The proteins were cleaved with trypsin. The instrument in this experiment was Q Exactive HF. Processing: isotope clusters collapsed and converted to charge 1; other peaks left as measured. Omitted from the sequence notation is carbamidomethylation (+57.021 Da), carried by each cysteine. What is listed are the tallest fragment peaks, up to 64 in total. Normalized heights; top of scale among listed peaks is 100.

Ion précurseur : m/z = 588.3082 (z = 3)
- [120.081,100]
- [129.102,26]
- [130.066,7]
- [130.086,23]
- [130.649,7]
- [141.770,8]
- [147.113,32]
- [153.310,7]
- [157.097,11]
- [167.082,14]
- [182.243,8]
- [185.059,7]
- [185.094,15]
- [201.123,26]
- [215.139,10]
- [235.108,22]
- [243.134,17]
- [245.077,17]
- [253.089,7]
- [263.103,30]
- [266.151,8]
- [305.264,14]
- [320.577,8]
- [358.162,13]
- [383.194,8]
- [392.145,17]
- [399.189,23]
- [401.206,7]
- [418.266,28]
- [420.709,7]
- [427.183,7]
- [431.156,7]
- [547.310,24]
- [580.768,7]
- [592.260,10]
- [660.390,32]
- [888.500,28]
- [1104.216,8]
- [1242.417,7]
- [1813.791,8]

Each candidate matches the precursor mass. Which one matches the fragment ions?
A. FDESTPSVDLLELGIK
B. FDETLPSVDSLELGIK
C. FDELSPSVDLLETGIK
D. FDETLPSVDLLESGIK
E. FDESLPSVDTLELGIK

FDELSPSVDLLETGIK, listed as C. Number of matched b and y ions: 3 for A, 3 for B, 8 for C, 3 for D and 5 for E.

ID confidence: 99%
Labelled peaks: F immonium (120.081) | y6 (660.390) | y1 (147.113) | b2 (263.103) | y4 (418.266) | y8 (888.500) | y4-NH3++ (201.123) | y1-H2O (129.102) | y5 (547.310) | internal PSVD (399.189) | y1-NH3 (130.086) | a2 (235.108) | internal DE (245.077) | internal EL (243.134) | b3 (392.145) | internal SP (185.094) | internal SP-H2O (167.082) | internal DEL (358.162) | internal SP-CO (157.097) | b5 (592.260) | internal EL-CO (215.139) | internal LETG (401.206)